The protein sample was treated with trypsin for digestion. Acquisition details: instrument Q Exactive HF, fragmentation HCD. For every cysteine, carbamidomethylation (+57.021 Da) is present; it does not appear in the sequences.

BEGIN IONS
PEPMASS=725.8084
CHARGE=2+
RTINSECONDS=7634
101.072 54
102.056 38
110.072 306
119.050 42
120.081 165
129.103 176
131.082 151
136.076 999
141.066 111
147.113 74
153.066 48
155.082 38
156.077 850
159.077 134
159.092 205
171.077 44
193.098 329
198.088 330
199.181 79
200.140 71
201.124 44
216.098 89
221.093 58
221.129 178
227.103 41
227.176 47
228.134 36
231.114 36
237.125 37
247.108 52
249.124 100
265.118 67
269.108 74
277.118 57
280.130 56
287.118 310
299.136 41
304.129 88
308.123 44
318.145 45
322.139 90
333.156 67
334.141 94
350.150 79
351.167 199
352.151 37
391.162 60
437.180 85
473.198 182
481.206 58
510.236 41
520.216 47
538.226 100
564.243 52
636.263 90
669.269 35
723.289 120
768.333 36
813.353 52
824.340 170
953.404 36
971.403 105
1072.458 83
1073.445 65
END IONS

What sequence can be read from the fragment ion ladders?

A precursor at m/z 725.8084 with charge 2+ means a neutral mass of 1449.602 Da.

y-ion series, C-terminus onward, starting at 19.018 (water plus a proton):
y1 156.077: +137.059 = H
y2 287.118: +131.041 = M
y3 473.198: +186.080 = W
y4 636.263: +163.065 = Y
y5 723.289: +87.026 = S
y6 824.340: +101.051 = T
y7 971.403: +147.063 = F
y8 1072.458: +101.055 = T
Delta (MH+ - last y): 378.15 = a gap of unknown composition

b series (read from the N-terminus; start 1.007, a proton):
b2 159.077: +158.070 = a gap consistent with A + S, or G + T
b3 216.098: +57.021 = G

Joining the ladders at b 216.098 and y 1072.458: 163.06 = Y

These singly charged ions give only part of the sequence: [gap 158.070]GYTFTSYWMH.

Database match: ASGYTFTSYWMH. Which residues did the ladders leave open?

158.070 Da is AS, whose residues add up to 158.069.
The peptide's calculated mass is 1449.602 Da.

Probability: 0.99
Assigned peaks: 136.076 is immonium Y, 156.077 is y1+, 198.088 is b3-H2O+, 193.098 is int GY-CO, 287.118 is y2+, 110.072 is immonium H, 159.092 is immonium W, 473.198 is y3+, 221.129 is int TF-CO, 824.340 is y6+, 120.081 is immonium F, 131.082 is a2+, 159.077 is b2+, 723.289 is y5+, 141.066 is b2-H2O+, 971.403 is y7+, 249.124 is int TF, 334.141 is int TSY-H2O, 322.139 is int GYT, 636.263 is y4+, 216.098 is b3+, 304.129 is int GYT-H2O, 437.180 is int SYW, 1072.458 is y8+, 350.150 is int YW, 269.108 is y2-H2O+, 265.118 is int YT, 221.093 is int GY, 247.108 is int YT-H2O, 308.123 is int SGY, 352.151 is int TSY, 237.125 is int YT-CO, 953.404 is y7-H2O+, 231.114 is int TF-H2O